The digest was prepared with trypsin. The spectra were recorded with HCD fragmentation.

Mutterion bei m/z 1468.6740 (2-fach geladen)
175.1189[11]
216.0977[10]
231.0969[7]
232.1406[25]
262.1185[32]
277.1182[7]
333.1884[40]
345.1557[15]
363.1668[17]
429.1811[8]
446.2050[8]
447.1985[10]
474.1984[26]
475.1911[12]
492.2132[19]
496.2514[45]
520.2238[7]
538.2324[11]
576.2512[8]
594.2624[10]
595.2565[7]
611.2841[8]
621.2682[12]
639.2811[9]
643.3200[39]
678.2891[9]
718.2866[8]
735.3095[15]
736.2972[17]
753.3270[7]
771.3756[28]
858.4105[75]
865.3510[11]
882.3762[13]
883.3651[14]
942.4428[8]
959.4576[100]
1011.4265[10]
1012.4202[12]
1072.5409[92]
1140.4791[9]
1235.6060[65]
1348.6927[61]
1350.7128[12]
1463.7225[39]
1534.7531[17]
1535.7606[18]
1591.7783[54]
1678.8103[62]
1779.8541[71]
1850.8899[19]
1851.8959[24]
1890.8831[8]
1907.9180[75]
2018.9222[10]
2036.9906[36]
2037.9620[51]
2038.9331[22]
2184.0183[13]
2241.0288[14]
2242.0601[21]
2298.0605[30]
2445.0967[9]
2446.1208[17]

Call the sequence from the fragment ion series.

The neutral mass is 2935.333 Da for the 2+ precursor at m/z 1468.6740.

y-ion series, C-terminus onward, starting at 19.018 (water plus a proton):
y1 175.1189: +156.1011 = R
y2 232.1406: +57.0217 = G
y3 333.1884: +101.0478 = T
y4 496.2514: +163.0630 = Y
y5 643.3200: +147.0686 = F
y6 771.3756: +128.0556 = Q
y7 858.4105: +87.0349 = S
y8 959.4576: +101.0471 = T
y9 1072.5409: +113.0833 = L/I
y10 1235.6060: +163.0651 = Y
y11 1348.6927: +113.0867 = L/I
y12 1463.7225: +115.0298 = D
y13 1534.7531: +71.0306 = A
y14 1591.7783: +57.0252 = G
y15 1678.8103: +87.0320 = S
y16 1779.8541: +101.0438 = T
y17 1850.8899: +71.0358 = A
y18 1907.9180: +57.0281 = G
y20 2184.0183: +276.1003 = a gap that may be E + F (this step gives no order)
y21 2241.0288: +57.0105 = G
y22 2298.0605: +57.0317 = G
What remains between the final y ion and the whole peptide (MH+)? 638.28 = residues not identified by this step

We read the b series from the N-terminus, starting from a proton (1.007):
b2 262.1185: +261.1112 = a gap that may be F + N (this step gives no order)
b3 363.1668: +101.0483 = T
b4 492.2132: +129.0464 = E
b5 639.2811: +147.0679 = F
b? 753.3270: +114.0459 = a gap consistent with N, or G + G

Together the steps give <261.1112>TEFGG<276.1003>GATSGADLYLTSQFYTGR, with each open stretch written as its mass. Each L may be isoleucine.

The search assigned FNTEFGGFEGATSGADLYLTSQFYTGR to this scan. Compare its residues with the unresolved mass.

261.1112 = FN (calculated 261.111)
276.1003 = FE (calculated 276.111)
Peptide mass: 2935.330 Da (calculated).

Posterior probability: 99%
Identified fragments:
175.1189 → y_1
232.1406 → y_2
333.1884 → y_3
496.2514 → y_4
643.3200 → y_5
771.3756 → y_6
858.4105 → y_7
959.4576 → y_8
1072.5409 → y_9
1235.6060 → y_10
1348.6927 → y_11
1463.7225 → y_12
1534.7531 → y_13
1591.7783 → y_14
1678.8103 → y_15
1779.8541 → y_16
1850.8899 → y_17
1907.9180 → y_18
2184.0183 → y_20
2241.0288 → y_21
2298.0605 → y_22
262.1185 → b_2
363.1668 → b_3
492.2132 → b_4
639.2811 → b_5
753.3270 → b_7
1890.8831 → y_18-NH3
345.1557 → b_3-H2O
474.1984 → b_4-H2O
621.2682 → b_5-H2O
678.2891 → b_6-H2O
735.3095 → b_7-H2O
736.2972 → b_7-NH3
882.3762 → b_8-H2O
883.3651 → b_8-NH3
1011.4265 → b_9-H2O
611.2841 → a_5
216.0977 → internal NT
231.0969 → internal TE
277.1182 → internal EF
1535.7606 → y_13 M+1
1851.8959 → y_17 M+1